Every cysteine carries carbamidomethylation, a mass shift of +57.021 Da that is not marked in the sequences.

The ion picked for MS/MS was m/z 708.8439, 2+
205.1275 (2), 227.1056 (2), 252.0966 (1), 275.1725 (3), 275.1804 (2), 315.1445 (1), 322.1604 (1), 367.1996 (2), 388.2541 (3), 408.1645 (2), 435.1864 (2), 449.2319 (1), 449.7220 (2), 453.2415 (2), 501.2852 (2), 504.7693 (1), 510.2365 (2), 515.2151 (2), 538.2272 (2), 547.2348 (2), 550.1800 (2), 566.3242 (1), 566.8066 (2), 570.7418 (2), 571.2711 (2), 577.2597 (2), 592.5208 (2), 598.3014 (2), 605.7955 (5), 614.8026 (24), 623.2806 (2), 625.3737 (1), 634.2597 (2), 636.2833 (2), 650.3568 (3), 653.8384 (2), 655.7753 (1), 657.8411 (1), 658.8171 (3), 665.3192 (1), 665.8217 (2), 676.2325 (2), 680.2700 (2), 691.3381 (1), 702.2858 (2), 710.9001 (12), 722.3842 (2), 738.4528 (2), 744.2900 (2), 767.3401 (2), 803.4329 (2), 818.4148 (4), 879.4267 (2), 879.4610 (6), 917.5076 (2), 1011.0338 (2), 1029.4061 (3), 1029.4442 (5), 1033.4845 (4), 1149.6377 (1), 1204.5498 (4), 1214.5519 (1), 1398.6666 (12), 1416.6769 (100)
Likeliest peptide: TSPDHGTAFDIAGK (0.90)
Modified residues: none | Formula: C61H93N17O22 | Theoretical neutral mass: 1415.6681 Da | Precursor mass error: +3.6 ppm | Matched intensity: 58% | Bonds covered: 5 of 13 | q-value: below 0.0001 | Protein match: 4-hydroxythreonine-4-phosphate dehydrogenase (pdxA, Q57E57) | Location: 303-316 | Stretches of unproven order: T1-S2, P3-H5, G6-A8, F9-D10, A12-K14
What each peak is:
205.1275 2 n/a
227.1056 2 n/a
252.0966 1 n/a
275.1725 3 y3
275.1804 2 n/a
315.1445 1 n/a
322.1604 1 n/a
367.1996 2 n/a
388.2541 3 y4
408.1645 2 n/a
435.1864 2 internal TAFD
449.2319 1 n/a
449.7220 2 n/a
453.2415 2 n/a
501.2852 2 n/a
504.7693 1 n/a
510.2365 2 a5
515.2151 2 b10++
538.2272 2 b5
547.2348 2 n/a
550.1800 2 n/a
566.3242 1 n/a
566.8066 2 n/a
570.7418 2 n/a
571.2711 2 n/a
577.2597 2 n/a
592.5208 2 n/a
598.3014 2 n/a
605.7955 5 y12-H2O++
614.8026 24 y12++
623.2806 2 n/a
625.3737 1 n/a
634.2597 2 n/a
636.2833 2 n/a
650.3568 3 y6
653.8384 2 n/a
655.7753 1 n/a
657.8411 1 n/a
658.8171 3 n/a
665.3192 1 n/a
665.8217 2 n/a
676.2325 2 n/a
680.2700 2 n/a
691.3381 1 n/a
702.2858 2 n/a
710.9001 12 n/a
722.3842 2 n/a
738.4528 2 n/a
744.2900 2 n/a
767.3401 2 b8
803.4329 2 n/a
818.4148 4 n/a
879.4267 2 n/a
879.4610 6 y9
917.5076 2 n/a
1011.0338 2 n/a
1029.4061 3 n/a
1029.4442 5 b10
1033.4845 4 n/a
1149.6377 1 n/a
1204.5498 4 n/a
1214.5519 1 n/a
1398.6666 12 n/a
1416.6769 100 prec

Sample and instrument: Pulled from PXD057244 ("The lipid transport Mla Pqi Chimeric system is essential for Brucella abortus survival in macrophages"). Sample origin: Brucella abortus. Sample conditions: material: cell lysate; extract: Strep-tag affinity pull-down of MpcA (MagStrep XT beads). The peptides come from proteins digested with trypsin. The peptides were measured on timsTOF Pro.